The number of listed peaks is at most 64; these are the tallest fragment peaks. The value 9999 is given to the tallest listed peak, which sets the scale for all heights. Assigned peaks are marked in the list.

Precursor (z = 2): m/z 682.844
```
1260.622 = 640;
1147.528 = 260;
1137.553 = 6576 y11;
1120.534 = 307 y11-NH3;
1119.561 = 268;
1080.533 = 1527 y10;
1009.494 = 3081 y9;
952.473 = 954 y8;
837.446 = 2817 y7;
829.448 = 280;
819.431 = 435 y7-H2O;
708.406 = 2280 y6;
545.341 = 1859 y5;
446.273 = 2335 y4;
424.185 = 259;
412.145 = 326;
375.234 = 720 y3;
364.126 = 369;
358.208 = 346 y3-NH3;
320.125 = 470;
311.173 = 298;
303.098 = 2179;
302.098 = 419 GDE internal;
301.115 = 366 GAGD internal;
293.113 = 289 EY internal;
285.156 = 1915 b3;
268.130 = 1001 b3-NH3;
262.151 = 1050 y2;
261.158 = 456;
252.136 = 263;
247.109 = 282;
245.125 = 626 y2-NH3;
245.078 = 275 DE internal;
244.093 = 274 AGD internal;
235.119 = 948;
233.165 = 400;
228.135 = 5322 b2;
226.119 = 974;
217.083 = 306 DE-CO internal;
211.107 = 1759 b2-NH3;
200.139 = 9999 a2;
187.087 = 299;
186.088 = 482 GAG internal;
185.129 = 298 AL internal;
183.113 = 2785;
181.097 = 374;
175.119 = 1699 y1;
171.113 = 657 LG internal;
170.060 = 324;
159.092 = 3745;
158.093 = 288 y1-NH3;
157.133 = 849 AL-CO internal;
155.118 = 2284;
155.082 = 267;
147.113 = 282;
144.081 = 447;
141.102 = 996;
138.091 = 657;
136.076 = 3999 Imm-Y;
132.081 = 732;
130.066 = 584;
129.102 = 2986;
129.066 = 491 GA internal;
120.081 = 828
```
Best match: NLGAGDEYVALSR (99%)
Elemental formula: C58H93N17O21
Calculated mass: 1363.6732 Da
Cleavages seen: 11 of 12
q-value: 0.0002

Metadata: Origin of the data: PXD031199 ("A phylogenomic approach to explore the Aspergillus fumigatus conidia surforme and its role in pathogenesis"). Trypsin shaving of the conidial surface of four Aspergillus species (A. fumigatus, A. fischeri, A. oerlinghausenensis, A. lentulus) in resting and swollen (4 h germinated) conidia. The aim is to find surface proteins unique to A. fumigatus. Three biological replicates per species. Enzyme used for proteolysis: trypsin. For these measurements the instrument was Q Exactive HF.